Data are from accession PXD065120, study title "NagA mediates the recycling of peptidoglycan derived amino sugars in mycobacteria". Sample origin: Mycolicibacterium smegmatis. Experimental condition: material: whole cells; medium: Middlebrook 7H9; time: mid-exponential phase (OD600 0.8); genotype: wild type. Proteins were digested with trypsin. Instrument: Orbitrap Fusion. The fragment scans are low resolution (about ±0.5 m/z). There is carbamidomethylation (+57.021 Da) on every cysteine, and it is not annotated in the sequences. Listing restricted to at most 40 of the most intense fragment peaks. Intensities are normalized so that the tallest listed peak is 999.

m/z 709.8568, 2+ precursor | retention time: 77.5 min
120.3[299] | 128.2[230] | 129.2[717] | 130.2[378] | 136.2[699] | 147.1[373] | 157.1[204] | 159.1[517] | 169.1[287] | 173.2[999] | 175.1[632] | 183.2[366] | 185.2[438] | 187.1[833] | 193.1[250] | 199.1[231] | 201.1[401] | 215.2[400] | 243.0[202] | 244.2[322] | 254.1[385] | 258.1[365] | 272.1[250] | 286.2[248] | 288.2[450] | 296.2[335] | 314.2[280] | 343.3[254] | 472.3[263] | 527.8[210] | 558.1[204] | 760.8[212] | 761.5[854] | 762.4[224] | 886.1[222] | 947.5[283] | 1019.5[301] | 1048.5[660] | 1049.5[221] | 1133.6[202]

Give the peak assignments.
  175.1 y1 +R
  761.5 y6
  947.5 y7 +W
  1048.5 y8 +T
  215.2 b2 +LT
  272.1 b3 +G
  472.3 b5 +VT
  157.1 y1-18
  254.1 b3-18
  187.1 a2
  244.2 a3
  343.3 a4
  159.1 immonium W
  762.4 y6 13C
  1049.5 y8 13C

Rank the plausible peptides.
LTGVTWPSEWSR, confident